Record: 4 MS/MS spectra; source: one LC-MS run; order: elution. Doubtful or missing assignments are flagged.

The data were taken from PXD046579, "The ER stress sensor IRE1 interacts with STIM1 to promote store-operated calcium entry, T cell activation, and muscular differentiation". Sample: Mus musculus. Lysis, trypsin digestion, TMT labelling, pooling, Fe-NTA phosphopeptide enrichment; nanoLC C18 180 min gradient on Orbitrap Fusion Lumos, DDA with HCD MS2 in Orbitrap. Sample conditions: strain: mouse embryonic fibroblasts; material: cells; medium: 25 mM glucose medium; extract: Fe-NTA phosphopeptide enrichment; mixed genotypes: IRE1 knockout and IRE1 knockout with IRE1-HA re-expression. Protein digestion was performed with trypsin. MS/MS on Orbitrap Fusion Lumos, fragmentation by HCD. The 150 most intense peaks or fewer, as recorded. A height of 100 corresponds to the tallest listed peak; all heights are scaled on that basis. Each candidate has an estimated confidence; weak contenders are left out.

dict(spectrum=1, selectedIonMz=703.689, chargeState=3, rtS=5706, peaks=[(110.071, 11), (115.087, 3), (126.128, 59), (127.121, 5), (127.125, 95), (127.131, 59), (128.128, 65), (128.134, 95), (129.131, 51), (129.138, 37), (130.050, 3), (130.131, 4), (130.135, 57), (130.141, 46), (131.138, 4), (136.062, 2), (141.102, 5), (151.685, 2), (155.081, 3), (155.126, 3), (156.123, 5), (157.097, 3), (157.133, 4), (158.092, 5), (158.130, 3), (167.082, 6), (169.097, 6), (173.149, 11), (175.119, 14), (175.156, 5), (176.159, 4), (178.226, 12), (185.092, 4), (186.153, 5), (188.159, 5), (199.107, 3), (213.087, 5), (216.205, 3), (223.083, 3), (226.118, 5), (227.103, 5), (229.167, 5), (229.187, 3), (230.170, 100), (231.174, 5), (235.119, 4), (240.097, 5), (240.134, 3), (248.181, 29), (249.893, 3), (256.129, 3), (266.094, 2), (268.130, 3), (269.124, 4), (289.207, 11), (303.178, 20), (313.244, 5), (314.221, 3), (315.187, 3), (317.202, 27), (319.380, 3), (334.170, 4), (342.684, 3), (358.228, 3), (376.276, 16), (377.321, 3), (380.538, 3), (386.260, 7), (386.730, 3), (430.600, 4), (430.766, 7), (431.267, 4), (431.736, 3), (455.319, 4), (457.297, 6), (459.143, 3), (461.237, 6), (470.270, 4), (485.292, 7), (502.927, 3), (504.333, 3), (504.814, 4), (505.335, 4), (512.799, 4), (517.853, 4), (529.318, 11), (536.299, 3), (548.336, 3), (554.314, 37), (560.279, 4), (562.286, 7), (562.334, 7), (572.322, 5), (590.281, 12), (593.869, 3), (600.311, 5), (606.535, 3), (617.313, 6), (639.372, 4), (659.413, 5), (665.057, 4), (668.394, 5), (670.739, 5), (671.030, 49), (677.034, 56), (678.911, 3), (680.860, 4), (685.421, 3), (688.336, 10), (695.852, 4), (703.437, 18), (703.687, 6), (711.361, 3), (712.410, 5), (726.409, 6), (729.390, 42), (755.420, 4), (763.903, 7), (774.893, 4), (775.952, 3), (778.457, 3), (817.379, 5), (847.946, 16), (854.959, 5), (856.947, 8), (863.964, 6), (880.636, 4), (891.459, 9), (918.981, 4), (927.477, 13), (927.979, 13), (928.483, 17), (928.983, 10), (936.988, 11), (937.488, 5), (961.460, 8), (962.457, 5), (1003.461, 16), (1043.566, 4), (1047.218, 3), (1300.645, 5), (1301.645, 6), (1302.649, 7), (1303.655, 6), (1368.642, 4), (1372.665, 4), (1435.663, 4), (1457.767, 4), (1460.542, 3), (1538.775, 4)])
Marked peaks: 126.128 (tag reporter) | 127.121 (tag reporter) | 127.125 (tag reporter) | 127.131 (tag reporter) | 128.128 (tag reporter) | 128.134 (tag reporter) | 129.131 (tag reporter) | 129.138 (tag reporter) | 130.131 (tag reporter) | 130.135 (tag reporter) | 130.141 (tag reporter) | 131.138 (tag reporter) | 158.092 (y1-NH3) | 175.119 (y1) | 230.170 (whole tag) | 231.174 (whole tag iso1) | 289.207 (a1) | 303.178 (y2) | 317.202 (b1) | 386.260 (a2) | 457.297 (a3) | 485.292 (b3) | 504.814 (b6-H3PO4²⁺) | 554.314 (b4-H3PO4) | 560.279 (y5) | 671.030 (precursor-H3PO4³⁺) | 680.860 (y9²⁺) | 688.336 (y6) | 703.687 (precursor³⁺) | 711.361 (b8²⁺) | 726.409 (b9-H3PO4²⁺) | 729.390 (y10²⁺) | 763.903 (y11-H3PO4²⁺) | 817.379 (y7) | 847.946 (y13-H3PO4²⁺) | 854.959 (b12-H3PO4²⁺) | 918.981 (b13-H3PO4²⁺) | 1003.461 (y8) | 1457.767 (y10)
Assignment: [+229.1629]-SPAS[+79.9663]PK[+229.1629]WEQAGEQR, 99%
Explained intensity: 61%
Bond coverage: 10 of 13
Protein match: Nestin (Nes, Q6P5H2)
Position in protein: 1562-1575

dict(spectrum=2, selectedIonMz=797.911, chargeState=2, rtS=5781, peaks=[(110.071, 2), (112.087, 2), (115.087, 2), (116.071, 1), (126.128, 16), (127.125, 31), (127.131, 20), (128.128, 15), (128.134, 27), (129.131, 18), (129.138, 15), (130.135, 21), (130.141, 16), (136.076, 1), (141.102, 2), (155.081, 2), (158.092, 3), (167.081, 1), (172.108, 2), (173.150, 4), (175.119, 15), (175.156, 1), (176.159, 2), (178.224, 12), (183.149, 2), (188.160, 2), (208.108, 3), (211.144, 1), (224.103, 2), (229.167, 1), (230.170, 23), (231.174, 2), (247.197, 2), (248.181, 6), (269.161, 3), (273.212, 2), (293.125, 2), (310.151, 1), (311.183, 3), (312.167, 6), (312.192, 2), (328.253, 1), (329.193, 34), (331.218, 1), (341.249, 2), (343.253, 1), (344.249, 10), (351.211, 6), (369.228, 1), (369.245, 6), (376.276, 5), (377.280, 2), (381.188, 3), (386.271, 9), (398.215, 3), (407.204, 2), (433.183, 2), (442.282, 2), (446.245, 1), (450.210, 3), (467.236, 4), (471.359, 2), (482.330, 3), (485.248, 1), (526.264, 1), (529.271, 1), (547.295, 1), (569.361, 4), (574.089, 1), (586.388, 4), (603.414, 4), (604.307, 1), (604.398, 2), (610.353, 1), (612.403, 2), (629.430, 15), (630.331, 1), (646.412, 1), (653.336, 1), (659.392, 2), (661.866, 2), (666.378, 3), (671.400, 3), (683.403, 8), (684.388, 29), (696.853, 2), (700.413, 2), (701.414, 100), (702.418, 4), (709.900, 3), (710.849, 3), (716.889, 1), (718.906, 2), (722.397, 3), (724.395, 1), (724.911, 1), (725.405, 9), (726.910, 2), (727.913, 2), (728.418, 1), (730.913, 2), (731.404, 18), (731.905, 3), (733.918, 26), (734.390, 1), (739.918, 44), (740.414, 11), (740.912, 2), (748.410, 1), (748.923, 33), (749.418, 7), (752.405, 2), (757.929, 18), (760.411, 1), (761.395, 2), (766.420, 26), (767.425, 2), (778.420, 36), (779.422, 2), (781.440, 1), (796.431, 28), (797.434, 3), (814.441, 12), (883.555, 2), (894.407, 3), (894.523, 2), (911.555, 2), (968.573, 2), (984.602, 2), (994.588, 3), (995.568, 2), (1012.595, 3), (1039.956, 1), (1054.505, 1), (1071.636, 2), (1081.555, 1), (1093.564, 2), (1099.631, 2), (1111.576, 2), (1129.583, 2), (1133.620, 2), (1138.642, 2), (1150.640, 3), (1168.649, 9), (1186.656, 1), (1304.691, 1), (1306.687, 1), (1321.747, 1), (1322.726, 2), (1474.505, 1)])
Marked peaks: 112.087 (Imm-R-NH3) | 126.128 (tag reporter) | 127.125 (tag reporter) | 127.131 (tag reporter) | 128.128 (tag reporter) | 128.134 (tag reporter) | 129.131 (tag reporter) | 129.138 (tag reporter) | 130.135 (tag reporter) | 130.141 (tag reporter) | 155.081 (int(PG)) | 158.092 (y1-NH3) | 175.119 (y1) | 183.149 (int(PL-CO)) | 211.144 (int(PL)) | 230.170 (whole tag) | 231.174 (whole tag iso1) | 311.183 (y3-H2O) | 312.167 (y3-NH3) | 312.192 (int(PLT)) | 329.193 (y3) | 386.271 (b1) | 398.215 (y4-H3PO4) | 471.359 (a2) | 482.330 (b2-NH3) | 485.248 (y5-H3PO4) | 569.361 (b3-NH3) | 586.388 (b3) | 661.866 (b11-H3PO4²⁺) | 683.403 (b4-H2O) | 684.388 (b4-NH3) | 701.414 (b4) | 702.418 (b4 iso1) | 710.849 (b11²⁺) | 748.923 (precursor-H3PO4²⁺) | 749.418 (precursor-H3PO4²⁺ iso1) | 781.440 (b5-NH3) | 883.555 (a6) | 894.407 (y8) | 894.523 (b6-NH3) | 911.555 (b6) | 984.602 (a7) | 994.588 (b7-H2O) | 995.568 (b7-NH3) | 1012.595 (b7) | 1071.636 (a8) | 1099.631 (b8) | 1111.576 (y11-H3PO4) | 1168.649 (b9-H3PO4) | 1322.726 (b11-H3PO4)
Assignment: [+229.1629]-RISDPLTSS[+79.9663]PGR, 99%
Explained intensity: 54%
Bond coverage: 8 of 11
Protein match: DNA replication licensing factor MCM2 (Mcm2, P97310)
Position in protein: 19-30

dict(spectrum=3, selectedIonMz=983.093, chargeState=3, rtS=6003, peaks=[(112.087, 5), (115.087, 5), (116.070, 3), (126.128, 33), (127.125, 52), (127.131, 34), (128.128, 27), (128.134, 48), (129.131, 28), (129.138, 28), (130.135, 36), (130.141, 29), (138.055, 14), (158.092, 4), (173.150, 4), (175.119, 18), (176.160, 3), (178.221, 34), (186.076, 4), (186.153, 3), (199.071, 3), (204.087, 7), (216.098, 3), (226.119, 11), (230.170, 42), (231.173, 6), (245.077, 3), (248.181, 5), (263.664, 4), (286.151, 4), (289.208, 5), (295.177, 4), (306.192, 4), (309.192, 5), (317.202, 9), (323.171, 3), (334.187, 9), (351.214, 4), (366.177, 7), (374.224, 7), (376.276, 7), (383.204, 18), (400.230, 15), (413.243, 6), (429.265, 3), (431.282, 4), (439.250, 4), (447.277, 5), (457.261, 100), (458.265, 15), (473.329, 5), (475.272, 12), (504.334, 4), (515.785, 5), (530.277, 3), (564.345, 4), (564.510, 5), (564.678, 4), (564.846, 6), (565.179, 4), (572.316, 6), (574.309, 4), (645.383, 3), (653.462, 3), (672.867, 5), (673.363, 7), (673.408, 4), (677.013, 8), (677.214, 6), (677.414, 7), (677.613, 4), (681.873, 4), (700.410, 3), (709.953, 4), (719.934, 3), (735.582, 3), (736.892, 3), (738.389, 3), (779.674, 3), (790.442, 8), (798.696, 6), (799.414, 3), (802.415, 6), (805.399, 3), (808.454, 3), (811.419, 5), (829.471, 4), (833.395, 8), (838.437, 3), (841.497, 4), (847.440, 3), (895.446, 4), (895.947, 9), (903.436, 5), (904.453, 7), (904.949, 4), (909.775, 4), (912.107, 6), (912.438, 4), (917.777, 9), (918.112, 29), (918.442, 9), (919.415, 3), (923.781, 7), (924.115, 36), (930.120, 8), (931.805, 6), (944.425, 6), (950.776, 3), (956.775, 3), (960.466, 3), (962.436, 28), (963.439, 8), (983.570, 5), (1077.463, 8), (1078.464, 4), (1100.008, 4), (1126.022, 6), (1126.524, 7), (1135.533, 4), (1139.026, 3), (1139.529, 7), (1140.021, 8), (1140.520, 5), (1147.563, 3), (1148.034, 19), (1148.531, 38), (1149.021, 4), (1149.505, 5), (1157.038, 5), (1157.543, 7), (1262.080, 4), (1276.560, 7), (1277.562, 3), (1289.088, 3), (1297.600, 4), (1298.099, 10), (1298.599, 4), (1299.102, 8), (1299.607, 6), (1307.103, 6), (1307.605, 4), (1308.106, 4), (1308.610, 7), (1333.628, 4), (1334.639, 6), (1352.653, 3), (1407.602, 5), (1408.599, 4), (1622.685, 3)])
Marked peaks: 112.087 (Imm-R-NH3) | 126.128 (tag reporter) | 127.125 (tag reporter) | 127.131 (tag reporter) | 128.128 (tag reporter) | 128.134 (tag reporter) | 129.131 (tag reporter) | 129.138 (tag reporter) | 130.135 (tag reporter) | 130.141 (tag reporter) | 158.092 (y1-NH3) | 175.119 (y1) | 230.170 (whole tag) | 231.173 (whole tag iso1) | 286.151 (y2-NH3) | 289.208 (a1) | 317.202 (b1) | 351.214 (int(PPR)) | 374.224 (b2) | 383.204 (y3-NH3) | 400.230 (y3) | 457.261 (b3-H3PO4) | 458.265 (b3-H3PO4 iso1) | 572.316 (y5) | 673.363 (y6) | 833.395 (y7) | 944.425 (y8-H2O) | 962.436 (y8) | 963.439 (y8 iso1) | 1077.463 (y9) | 1078.464 (y9 iso1) | 1148.034 (y21-H3PO4²⁺) | 1148.531 (y21-H3PO4²⁺ iso1) | 1276.560 (y11) | 1277.562 (y11 iso1) | 1407.602 (y12) | 1408.599 (y12 iso1) | 1622.685 (y14)
Assignment: [+229.1629]-SGT[+79.9663]PPRPGS[+79.9663]VTNMQADEC[+57.0215]TATPQR, 35%; or [+229.1629]-SGTPPRPGS[+79.9663]VT[+79.9663]NMQADEC[+57.0215]TATPQR, 35%; or [+229.1629]-SGT[+79.9663]PPRPGSVT[+79.9663]NMQADEC[+57.0215]TATPQR, 25%
These differ only in where the modification sits.
Protein match: Serine/arginine repetitive matrix protein 2 (Srrm2, Q8BTI8)
Position in protein: 821-844

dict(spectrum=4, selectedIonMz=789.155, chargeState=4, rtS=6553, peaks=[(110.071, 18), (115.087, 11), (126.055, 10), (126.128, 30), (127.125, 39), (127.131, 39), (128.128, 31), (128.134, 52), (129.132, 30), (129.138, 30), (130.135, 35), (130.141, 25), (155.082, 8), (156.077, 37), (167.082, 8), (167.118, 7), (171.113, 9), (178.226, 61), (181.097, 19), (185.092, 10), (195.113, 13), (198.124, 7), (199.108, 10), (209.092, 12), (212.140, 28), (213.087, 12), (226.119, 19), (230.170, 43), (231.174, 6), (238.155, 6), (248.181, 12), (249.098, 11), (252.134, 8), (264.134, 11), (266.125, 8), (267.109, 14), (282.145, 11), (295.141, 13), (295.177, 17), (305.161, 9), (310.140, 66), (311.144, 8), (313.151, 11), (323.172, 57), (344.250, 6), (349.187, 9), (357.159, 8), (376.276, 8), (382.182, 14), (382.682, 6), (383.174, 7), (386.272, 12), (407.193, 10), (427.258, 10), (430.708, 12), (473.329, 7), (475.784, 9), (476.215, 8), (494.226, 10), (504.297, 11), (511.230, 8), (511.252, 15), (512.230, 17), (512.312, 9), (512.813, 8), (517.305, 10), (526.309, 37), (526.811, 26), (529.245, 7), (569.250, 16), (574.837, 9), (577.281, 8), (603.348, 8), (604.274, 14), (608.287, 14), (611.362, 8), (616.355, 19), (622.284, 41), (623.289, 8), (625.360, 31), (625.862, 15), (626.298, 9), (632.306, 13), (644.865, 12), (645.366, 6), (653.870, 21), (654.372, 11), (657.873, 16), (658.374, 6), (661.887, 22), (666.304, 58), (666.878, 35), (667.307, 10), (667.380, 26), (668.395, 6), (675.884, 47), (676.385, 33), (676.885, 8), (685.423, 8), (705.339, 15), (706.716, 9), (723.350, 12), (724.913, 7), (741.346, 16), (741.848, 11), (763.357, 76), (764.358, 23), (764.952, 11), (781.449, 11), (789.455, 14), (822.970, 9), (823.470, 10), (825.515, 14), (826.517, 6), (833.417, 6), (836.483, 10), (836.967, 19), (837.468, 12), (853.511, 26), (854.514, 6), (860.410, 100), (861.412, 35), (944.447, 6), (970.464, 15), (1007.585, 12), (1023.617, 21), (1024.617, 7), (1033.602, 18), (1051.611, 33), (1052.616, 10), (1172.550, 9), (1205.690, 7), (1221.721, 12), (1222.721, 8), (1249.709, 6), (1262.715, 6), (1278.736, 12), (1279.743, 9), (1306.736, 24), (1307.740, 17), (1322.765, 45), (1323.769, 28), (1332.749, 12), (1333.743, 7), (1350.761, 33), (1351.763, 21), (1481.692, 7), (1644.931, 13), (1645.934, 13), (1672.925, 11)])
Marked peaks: 110.071 (Imm-H) | 126.128 (tag reporter) | 127.125 (tag reporter) | 127.131 (tag reporter) | 128.128 (tag reporter) | 128.134 (tag reporter) | 129.132 (tag reporter) | 129.138 (tag reporter) | 130.135 (tag reporter) | 130.141 (tag reporter) | 155.082 (int(PG)) | 156.077 (y1) | 167.082 (int(PS-H2O)) | 167.118 (int(PP-CO)) | 171.113 (int(PT-CO)) | 181.097 (int(PT-H2O)) | 185.092 (int(PS)) | 195.113 (int(PP)) | 198.124 (int(PQ-CO)) | 199.108 (int(PT)) | 213.087 (int(PD)) | 226.119 (int(PQ)) | 230.170 (whole tag) | 231.174 (whole tag iso1) | 252.134 (int(PPG)) | 266.125 (y2-H2O) | 267.109 (y2-NH3) | 295.141 (int(PSQ-H2O)) | 310.140 (int(PPD)) | 311.144 (int(PPD) iso1) | 313.151 (int(PSQ)) | 323.172 (int(PPQ)) | 349.187 (int(PPPG)) | 357.159 (int(PMQ)) | 382.182 (y7²⁺) | 382.682 (y7²⁺ iso1) | 383.174 (int(PGPM)) | 386.272 (b1) | 407.193 (int(PPDP)) | 427.258 (b6²⁺) | 430.708 (y8²⁺) | 475.784 (b7²⁺) | 494.226 (int(PPDPS)) | 511.230 (int(PGPMQ)) | 512.230 (y4) | 517.305 (b8-H2O²⁺) | 526.309 (b8²⁺) | 526.811 (b8²⁺ iso1) | 529.245 (y10-H2O²⁺) | 569.250 (y5) | 574.837 (b9²⁺) | 577.281 (int(PPPGPM)) | 608.287 (int(PPGPMQ)) | 616.355 (b10-H2O²⁺) | 622.284 (int(PPDPSQ)) | 623.289 (int(PPDPSQ) iso1) | 625.360 (b10²⁺) | 625.862 (b10²⁺ iso1) | 632.306 (int(PPQPPD)) | 666.304 (y6) | 666.878 (b11-H2O²⁺) | 667.307 (y6 iso1) | 667.380 (b11-H2O²⁺ iso1) | 668.395 (b4-NH3) | 675.884 (b11²⁺) | 676.385 (b11²⁺ iso1) | 676.885 (b11²⁺ iso2) | 685.423 (b4) | 741.346 (y14²⁺) | 741.848 (y14²⁺ iso1) | 763.357 (y7) | 764.358 (y7 iso1) | 825.515 (a6) | 826.517 (a6 iso1) | 836.483 (b6-NH3) | 836.967 (b14²⁺) | 837.468 (b14²⁺ iso1) | 853.511 (b6) | 854.514 (b6 iso1) | 860.410 (y8) | 861.412 (y8 iso1) | 944.447 (y18-NH3²⁺) | 1023.617 (a8) | 1024.617 (a8 iso1) | 1033.602 (b8-H2O) | 1051.611 (b8) | 1052.616 (b8 iso1) | 1172.550 (y11) | 1221.721 (a10) | 1222.721 (a10 iso1) | 1249.709 (b10) | 1322.765 (a11) | 1323.769 (a11 iso1) | 1332.749 (b11-H2O) | 1333.743 (b11-H2O iso1) | 1350.761 (b11) | 1351.763 (b11 iso1) | 1481.692 (y14) | 1644.931 (a14) | 1645.934 (a14 iso1) | 1672.925 (b14)
Assignment: [+229.1629]-RPTTPAPTPTTPPQPPDPSQPPPGPMQH, 99%
Explained intensity: 77%
Bond coverage: 16 of 27
Protein match: E3 ubiquitin-protein ligase PPP1R11 (Ppp1r11, Q8K1L5)
Position in protein: 104-131